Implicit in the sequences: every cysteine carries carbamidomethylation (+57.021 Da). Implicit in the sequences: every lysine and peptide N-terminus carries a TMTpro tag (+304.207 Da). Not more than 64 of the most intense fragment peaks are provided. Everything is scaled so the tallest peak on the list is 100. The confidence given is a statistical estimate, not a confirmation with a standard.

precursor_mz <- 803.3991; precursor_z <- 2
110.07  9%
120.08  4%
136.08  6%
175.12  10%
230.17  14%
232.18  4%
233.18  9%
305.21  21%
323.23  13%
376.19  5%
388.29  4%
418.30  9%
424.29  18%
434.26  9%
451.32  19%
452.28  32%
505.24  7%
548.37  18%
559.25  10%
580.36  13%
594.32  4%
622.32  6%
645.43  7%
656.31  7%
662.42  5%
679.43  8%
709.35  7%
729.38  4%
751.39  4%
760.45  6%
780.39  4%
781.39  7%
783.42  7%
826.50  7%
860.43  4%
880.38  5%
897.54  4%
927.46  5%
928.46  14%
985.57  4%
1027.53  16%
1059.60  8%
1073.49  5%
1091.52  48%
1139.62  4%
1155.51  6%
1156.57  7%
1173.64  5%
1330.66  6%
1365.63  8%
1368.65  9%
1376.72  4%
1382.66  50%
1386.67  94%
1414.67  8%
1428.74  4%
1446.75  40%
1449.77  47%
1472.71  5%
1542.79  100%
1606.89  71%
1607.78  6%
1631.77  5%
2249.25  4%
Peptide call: FPLM(ox)YEENSR
Est. probability: 90%
Lower-ranked matches: none
PTMs: oxidation on M4; Monoisotopic mass: 1604.7829 Da; Order not fixed by the main ion series: P2-L3, M4-E6, N8-S9
Fragment matches: 120.08 immonium F, 136.08 immonium Y, 175.12 y1+, 305.21 tag ion, 376.19 y3+, 424.29 a1+, 452.28 b1+, 505.24 y4+, 662.42 b3+, 880.38 y7-CH4SO+

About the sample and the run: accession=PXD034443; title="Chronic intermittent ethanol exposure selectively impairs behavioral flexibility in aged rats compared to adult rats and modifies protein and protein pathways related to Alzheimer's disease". The sample under study is from Rattus norvegicus. The sample was digested using trypsin. Instrument = Q Exactive HF.